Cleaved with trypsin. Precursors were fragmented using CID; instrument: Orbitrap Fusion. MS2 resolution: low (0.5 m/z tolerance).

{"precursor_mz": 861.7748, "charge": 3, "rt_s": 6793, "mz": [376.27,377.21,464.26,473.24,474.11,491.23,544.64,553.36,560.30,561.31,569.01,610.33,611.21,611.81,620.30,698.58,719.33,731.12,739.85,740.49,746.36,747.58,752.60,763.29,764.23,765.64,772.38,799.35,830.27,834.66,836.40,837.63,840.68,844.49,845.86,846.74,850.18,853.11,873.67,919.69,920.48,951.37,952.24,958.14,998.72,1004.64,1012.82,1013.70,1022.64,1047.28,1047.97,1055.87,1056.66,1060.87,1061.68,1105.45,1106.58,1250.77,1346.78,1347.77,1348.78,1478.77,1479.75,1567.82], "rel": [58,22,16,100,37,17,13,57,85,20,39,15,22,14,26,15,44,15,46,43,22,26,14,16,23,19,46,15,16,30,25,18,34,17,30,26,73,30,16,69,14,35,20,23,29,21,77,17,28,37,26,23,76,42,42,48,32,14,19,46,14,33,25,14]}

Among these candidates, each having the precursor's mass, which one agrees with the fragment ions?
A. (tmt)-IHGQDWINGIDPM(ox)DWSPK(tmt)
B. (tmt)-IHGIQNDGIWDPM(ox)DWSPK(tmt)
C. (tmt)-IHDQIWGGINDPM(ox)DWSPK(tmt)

(tmt)-IHDQIWGGINDPM(ox)DWSPK(tmt), choice C. Totals of matched b and y ions: 14 for A, 13 for B and 16 for C.

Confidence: high
Peak assignments:
ion	m/z
y_1	376.27
y_2	473.24
y_3	560.30
y_4	746.36
y_7	1105.45
y_7^2	553.36
b_5	836.40
b_6	1022.64
b_8^2	569.01
b_11	1478.77
b_11^2	739.85
b_14^2	919.69
b_15^2	1012.82
b_16^2	1055.87
y_5-NH3	844.49
b_13-H2O^2	853.11
y_2 isotope	474.11
y_3 isotope	561.31
y_7 isotope	1106.58
b_11 isotope	1479.75